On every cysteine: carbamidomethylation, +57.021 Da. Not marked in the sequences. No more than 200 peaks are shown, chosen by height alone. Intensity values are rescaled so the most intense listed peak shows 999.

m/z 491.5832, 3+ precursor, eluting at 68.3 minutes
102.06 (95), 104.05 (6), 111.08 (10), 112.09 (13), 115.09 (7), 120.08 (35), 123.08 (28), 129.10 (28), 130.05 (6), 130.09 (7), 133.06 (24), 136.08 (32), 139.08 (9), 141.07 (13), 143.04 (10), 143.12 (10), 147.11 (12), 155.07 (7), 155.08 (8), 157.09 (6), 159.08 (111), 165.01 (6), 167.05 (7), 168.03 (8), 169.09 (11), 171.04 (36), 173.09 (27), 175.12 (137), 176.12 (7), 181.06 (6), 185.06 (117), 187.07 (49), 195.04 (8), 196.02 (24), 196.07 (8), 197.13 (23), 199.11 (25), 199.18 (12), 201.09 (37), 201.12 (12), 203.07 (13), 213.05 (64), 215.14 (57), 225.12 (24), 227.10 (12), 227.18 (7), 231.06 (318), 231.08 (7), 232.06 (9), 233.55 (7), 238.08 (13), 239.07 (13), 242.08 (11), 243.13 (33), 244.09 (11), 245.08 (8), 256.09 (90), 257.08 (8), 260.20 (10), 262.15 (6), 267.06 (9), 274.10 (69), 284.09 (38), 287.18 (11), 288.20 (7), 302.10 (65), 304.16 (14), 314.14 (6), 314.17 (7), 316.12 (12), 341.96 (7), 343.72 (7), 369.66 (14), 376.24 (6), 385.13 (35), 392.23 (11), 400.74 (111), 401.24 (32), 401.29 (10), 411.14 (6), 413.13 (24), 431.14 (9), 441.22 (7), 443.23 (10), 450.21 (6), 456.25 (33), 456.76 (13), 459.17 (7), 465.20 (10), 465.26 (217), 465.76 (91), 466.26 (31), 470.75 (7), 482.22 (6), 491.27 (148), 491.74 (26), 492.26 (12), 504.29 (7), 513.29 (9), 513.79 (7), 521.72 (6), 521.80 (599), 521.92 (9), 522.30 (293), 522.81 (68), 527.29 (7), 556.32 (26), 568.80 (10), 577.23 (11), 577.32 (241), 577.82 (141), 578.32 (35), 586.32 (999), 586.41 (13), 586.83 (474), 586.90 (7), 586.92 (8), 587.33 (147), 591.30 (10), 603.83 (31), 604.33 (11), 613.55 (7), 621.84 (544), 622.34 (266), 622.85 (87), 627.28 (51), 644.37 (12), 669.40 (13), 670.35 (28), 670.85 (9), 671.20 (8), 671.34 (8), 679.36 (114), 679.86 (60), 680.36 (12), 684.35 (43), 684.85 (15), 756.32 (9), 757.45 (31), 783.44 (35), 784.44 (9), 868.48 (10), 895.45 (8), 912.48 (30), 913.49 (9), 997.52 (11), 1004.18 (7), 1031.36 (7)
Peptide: DN(+0.98)AELENLIRER - 99%
Calculated monoisotopic mass: 1471.7267 Da
Intensity explained: 80%
Bonds covered: 10 of 11
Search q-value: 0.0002
Residues whose order the peaks leave open: I9-R10
Assigned peaks:
| m/z | ion |
|---|---|
| 175.12 | y1 |
| 304.16 | y2 |
| 287.18 | y4(2+) |
| 343.72 | y5(2+) |
| 400.74 | y6(2+) |
| 465.26 | y7(2+) |
| 521.80 | y8(2+) |
| 586.32 | y9(2+) |
| 621.84 | y10(2+) |
| 679.36 | y11(2+) |
| 231.06 | b2 |
| 302.10 | b3 |
| 431.14 | b4 |
| 443.23 | y3-NH3 |
| 556.32 | y4-NH3 |
| 669.40 | y5-NH3 |
| 392.23 | y6-NH3(2+) |
| 456.25 | y7-H2O(2+) |
| 513.29 | y8-NH3(2+) |
| 577.32 | y9-H2O(2+) |
| 670.35 | y11-H2O(2+) |
| 213.05 | b2-H2O |
| 284.09 | b3-H2O |
| 413.13 | b4-H2O |
| 203.07 | a2 |
| 274.10 | a3 |
| 159.08 | int(N(+0.98)A-CO) |
| 173.09 | int(AE-CO) |
| 187.07 | int(N(+0.98)A) |
| 199.18 | int(LI-CO) |
| 201.09 | int(AE) |
| 215.14 | int(EL-CO) |
| 225.12 | int(EL-H2O) |
| 227.18 | int(LI) |
| 243.13 | int(EL) |
| 244.09 | int(EN) |
| 314.17 | int(AEL) |
| 316.12 | int(N(+0.98)AE) |
| 102.06 | immonium E |
| 112.09 | immonium R-NH3 |
| 176.12 | y1+i |
| 232.06 | b2+i |
| 401.24 | y6(2+)+i |
| 456.76 | y7-H2O(2+)+i |
| 465.76 | y7(2+)+i |
| 466.26 | y7(2+)+2i |
| 513.79 | y8-NH3(2+)+i |
| 522.30 | y8(2+)+i |
| 522.81 | y8(2+)+2i |
| 577.82 | y9-H2O(2+)+i |
| 578.32 | y9-H2O(2+)+2i |
| 586.83 | y9(2+)+i |
| 587.33 | y9(2+)+2i |
| 622.34 | y10(2+)+i |
| 622.85 | y10(2+)+2i |
| 670.85 | y11-H2O(2+)+i |
| 679.86 | y11(2+)+i |
| 680.36 | y11(2+)+2i |

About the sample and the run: Source organism: Homo sapiens. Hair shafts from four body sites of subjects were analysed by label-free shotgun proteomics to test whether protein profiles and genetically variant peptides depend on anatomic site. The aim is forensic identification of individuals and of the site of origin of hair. Protein cleavage by trypsin. Acquired on Q Exactive with HCD.